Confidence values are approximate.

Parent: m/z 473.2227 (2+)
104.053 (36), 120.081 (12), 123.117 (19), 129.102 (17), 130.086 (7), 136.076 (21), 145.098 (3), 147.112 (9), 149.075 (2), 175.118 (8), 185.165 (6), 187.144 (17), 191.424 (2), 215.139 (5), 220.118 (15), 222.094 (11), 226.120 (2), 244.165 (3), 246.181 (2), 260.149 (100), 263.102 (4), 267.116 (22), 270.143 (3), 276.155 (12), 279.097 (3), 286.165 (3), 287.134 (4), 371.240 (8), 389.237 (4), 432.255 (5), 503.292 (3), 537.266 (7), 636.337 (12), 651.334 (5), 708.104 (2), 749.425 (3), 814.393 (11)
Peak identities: nothing assigned
First choice: not identified
Measured neutral mass: 944.431 Da

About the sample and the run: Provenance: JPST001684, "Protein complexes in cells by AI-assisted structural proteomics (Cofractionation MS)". The sample derives from Bacillus subtilis subsp. subtilis str. 168. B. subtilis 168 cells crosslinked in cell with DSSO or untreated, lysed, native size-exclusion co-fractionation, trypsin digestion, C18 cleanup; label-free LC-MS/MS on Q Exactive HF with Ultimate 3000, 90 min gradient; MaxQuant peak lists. The proteins were cleaved with trypsin.